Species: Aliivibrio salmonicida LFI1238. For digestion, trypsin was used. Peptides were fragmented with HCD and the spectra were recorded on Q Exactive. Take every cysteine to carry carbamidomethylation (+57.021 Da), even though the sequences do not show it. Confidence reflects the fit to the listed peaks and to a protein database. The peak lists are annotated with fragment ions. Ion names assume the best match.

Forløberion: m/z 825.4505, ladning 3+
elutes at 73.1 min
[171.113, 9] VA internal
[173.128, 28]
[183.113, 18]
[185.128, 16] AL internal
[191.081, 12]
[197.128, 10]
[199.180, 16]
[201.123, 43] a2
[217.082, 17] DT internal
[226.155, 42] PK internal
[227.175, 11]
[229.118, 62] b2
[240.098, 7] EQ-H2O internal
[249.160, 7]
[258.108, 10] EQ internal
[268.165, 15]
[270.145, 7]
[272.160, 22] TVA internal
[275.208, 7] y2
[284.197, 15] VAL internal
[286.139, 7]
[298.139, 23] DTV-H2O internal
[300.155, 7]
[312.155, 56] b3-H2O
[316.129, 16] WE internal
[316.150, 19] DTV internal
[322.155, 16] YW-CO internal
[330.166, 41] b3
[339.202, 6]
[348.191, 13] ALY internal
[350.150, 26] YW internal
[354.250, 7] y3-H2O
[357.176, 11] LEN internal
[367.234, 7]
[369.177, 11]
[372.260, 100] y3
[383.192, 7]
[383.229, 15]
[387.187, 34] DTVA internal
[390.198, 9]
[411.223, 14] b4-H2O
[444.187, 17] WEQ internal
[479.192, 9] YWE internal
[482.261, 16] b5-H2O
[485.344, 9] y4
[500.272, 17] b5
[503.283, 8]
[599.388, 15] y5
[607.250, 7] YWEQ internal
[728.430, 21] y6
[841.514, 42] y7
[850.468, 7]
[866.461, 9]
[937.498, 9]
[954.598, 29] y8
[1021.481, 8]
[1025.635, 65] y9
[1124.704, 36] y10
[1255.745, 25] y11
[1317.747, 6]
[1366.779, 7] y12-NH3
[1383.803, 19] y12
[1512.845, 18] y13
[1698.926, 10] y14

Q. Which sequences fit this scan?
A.
1) IDTVALYWEQMVAILENIPKK - 0.99
Likely co-fragmented peptide: LIEEESLKDNTTQVLAVVPVAIASYLLNEK (4+, m/z 825.71): b2 = 227.175 | y3 = 390.198 | y4 = 503.283 | y7 = 866.461 | y8 = 937.498 | y12 = 1317.747